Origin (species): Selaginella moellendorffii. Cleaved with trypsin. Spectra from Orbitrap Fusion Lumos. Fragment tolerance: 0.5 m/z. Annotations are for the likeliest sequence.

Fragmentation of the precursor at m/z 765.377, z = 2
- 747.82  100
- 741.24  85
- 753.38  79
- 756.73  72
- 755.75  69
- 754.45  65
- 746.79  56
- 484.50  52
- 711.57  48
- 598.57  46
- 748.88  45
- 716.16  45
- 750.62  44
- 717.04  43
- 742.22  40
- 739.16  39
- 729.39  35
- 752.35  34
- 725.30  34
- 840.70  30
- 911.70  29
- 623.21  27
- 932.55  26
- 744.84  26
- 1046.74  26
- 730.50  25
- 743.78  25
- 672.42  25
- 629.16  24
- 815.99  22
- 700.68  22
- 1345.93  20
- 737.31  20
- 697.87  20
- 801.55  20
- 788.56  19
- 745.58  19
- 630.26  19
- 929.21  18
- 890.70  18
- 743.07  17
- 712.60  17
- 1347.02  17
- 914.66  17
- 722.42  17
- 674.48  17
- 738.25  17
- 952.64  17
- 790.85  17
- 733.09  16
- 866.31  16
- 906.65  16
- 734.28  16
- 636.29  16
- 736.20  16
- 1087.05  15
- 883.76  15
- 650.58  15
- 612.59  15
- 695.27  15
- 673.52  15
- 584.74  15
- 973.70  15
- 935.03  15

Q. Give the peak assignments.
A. 484.50 = y4; 598.57 = y5; 711.57 = y6; 840.70 = y7; 911.70 = y8; 650.58 = y12^2+; 932.55 = b9; 672.42 = b7-H2O; 756.73 = precursor-H2O^2+; 712.60 = y6 isotope

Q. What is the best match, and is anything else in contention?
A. ETGDSEAELNPVLR
Estimated confidence: 0.99

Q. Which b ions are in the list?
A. b9.